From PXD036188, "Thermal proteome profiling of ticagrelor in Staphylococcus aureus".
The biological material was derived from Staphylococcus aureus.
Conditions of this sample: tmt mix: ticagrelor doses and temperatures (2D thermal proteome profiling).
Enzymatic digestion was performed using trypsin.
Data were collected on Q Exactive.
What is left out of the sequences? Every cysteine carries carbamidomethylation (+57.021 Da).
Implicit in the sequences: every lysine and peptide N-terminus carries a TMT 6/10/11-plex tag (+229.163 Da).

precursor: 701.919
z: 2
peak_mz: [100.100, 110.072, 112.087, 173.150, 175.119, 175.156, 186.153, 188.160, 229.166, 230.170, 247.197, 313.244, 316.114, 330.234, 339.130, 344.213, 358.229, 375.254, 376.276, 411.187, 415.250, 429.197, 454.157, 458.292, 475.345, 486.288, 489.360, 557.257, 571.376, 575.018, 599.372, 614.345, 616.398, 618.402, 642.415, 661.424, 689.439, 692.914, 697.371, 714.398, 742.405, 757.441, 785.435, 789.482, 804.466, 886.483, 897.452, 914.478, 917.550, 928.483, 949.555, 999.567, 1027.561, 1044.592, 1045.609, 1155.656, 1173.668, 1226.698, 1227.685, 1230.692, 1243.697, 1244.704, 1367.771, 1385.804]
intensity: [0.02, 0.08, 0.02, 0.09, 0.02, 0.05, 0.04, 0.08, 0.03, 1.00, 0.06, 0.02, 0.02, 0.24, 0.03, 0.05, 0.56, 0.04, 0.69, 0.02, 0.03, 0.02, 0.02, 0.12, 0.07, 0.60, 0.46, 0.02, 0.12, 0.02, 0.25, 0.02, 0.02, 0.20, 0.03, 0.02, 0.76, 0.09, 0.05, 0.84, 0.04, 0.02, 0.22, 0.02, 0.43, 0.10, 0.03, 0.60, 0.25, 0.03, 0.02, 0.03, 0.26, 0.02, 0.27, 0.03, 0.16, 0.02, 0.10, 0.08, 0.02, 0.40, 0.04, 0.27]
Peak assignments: y1 +K at 376.276, y2 +I at 489.360, y3 +E at 618.402, y4 +A at 689.439, y5 +D at 804.466, y6 +I at 917.550, y7 +Q at 1045.609, b1 +Q at 358.229, b2 +Q at 486.288, b3 +I at 599.372, b4 +D at 714.398, b5 +A at 785.435, b6 +E at 914.478, b7 +I at 1027.561, b4-NH3 at 697.371, b6-NH3 at 897.452, a1 at 330.234, a2 at 458.292, a3 at 571.376, a5 at 757.441, a6 at 886.483, a7 at 999.567, prec-H2O 2+ at 692.914, internal-DAE at 316.114, internal-IDAE at 429.197, tag ion at 230.170
Best match: QQIDAEIK (secure, 99%)
Matched intensity: 79%
Bond coverage: 7 of 7
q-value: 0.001